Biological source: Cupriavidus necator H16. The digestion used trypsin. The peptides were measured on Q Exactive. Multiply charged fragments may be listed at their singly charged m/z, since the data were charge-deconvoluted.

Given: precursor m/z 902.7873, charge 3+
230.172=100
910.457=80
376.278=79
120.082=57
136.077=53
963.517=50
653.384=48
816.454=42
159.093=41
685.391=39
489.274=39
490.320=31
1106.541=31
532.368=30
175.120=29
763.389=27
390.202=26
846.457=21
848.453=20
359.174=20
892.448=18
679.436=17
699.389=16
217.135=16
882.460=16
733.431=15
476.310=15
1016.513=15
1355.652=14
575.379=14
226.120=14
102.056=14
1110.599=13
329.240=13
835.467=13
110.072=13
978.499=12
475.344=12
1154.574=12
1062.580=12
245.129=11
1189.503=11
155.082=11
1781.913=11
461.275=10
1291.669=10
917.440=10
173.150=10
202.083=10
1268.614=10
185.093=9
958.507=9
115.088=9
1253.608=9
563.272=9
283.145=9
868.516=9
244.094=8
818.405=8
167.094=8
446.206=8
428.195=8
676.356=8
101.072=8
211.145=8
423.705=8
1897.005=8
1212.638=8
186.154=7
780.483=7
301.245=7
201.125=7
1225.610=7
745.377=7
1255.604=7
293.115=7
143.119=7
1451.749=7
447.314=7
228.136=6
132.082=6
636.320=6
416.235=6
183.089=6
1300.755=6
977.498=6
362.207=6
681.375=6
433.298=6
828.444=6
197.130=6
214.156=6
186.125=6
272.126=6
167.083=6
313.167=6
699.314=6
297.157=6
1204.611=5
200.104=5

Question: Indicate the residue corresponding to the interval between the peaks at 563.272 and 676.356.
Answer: The spacing comes out at 113.084. That corresponds to leucine or isoleucine (L/I), residue mass 113.084.

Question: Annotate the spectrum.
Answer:
376.278 y1 +K[+229.1629]
490.320 y2 +N
653.384 y3 +Y
816.454 y4 +Y
963.517 y5 +F
1062.580 y6 +V
416.235 b2 +[+229.1629]-GE
563.272 b3 +M[+15.9949]
676.356 b4 +L
763.389 b5 +S
910.457 b6 +F
1154.574 b8 +PF
1268.614 b9 +N
1355.652 b10 +S
699.389 b5-CH4SO
745.377 b5-H2O
846.457 b6-CH4SO
892.448 b6-H2O
882.460 a6
359.174 internal-PFN
446.206 internal-PFNS
102.056 E immonium
120.082 F immonium
136.077 Y immonium
230.172 tag ion

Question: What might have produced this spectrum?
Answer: [+229.1629]-GEM[+15.9949]LSFPFNSSTTVFYYNK[+229.1629]
Confidence in the match: 0.99

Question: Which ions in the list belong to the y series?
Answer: y1, y2, y3, y4, y5 and y6.

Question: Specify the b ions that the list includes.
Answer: b2, b3, b4, b5, b6, b8, b9 and b10.

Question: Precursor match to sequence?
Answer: theoretical_mz=902.7890; error=-1.9 ppm.

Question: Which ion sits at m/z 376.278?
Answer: m/z 376.278 is assigned as y1, that is, the last residue (K), charge 1+.